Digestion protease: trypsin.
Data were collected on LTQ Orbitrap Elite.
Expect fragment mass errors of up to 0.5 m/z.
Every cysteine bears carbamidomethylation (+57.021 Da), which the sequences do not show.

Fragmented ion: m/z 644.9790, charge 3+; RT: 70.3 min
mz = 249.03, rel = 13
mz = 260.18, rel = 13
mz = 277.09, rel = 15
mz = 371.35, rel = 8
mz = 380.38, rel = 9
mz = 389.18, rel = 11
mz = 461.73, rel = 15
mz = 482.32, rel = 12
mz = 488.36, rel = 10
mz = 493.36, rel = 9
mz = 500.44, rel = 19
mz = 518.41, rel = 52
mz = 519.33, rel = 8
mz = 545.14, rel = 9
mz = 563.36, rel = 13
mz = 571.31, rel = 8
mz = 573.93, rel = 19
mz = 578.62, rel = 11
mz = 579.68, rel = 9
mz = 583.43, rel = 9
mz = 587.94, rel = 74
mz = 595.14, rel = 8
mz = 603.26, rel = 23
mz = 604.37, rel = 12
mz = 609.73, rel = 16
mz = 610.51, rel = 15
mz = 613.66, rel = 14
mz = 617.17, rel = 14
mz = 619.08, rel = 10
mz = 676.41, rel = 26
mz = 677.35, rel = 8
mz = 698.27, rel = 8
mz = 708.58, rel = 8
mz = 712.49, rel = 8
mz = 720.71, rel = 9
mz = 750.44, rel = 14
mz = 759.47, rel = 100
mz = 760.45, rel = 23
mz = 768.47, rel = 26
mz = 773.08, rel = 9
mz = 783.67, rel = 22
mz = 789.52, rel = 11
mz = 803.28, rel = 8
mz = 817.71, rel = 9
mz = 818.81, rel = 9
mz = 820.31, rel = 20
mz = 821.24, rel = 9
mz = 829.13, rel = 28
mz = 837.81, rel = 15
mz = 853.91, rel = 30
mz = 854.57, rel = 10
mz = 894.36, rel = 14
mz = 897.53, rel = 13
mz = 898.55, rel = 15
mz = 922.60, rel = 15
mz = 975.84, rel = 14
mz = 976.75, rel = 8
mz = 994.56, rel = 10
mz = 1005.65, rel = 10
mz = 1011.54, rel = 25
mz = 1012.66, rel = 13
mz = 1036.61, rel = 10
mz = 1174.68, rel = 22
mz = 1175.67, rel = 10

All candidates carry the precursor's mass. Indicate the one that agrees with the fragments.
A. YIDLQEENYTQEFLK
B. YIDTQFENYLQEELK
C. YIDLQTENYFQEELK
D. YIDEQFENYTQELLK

Answer: B

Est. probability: 0.99
Ion assignments: y4 518.41; y6 759.47; y6 2+ 380.38; y7 922.60; y8 1036.61; y9 2+ 583.43; y13 2+ 829.13; b4 493.36; b6 768.47; b7 897.53; b8 1011.54; b9 1174.68; b9 2+ 587.94; b11 2+ 708.58; b12 2+ 773.08; y3-H2O 371.35; b6-H2O 750.44; y4 isotope 519.33; y6 isotope 760.45; b8 isotope 1012.66; b9 isotope 1175.67